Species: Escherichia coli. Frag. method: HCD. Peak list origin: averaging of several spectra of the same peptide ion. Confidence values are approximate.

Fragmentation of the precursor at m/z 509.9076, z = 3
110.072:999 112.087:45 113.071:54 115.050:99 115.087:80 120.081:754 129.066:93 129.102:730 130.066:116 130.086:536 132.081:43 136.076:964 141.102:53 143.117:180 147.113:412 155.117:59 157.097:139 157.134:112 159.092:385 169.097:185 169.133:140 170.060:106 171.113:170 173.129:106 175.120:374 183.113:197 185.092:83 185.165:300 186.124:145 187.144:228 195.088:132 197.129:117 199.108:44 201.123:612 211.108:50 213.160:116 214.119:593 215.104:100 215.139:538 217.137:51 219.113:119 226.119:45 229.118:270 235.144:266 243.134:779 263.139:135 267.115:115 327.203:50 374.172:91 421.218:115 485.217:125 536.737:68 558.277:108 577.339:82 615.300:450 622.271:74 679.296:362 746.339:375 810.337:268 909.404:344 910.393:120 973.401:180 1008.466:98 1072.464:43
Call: GGVLEVYMGHYM(+15.99)R
Certainty: almost certain
Alternatives: -
Chemical formula: C67H102N18O19S2 | Bond coverage: 10 of 12 | Species: Escherichia coli | Order taken from the database: Y11-M12
Labelled peaks: 110.072 [immonium H], 136.076 [immonium Y], 214.119 [b3], 615.300 [y5-CH4SO], 746.339 [y6-CH4SO], 175.120 [y1], 679.296 [y5], 909.404 [y7-CH4SO], 810.337 [y6], 973.401 [y7], 186.124 [a3], 485.217 [y3], 910.393 [y7-CH4SO 13C], 421.218 [y3-CH4SO], 558.277 [y4-CH4SO], 115.050 [b2], 1008.466 [y8-CH4SO], 622.271 [y4], 536.737 [y8²⁺], 327.203 [b4], 112.087 [immonium R-NH3], 1072.464 [y8]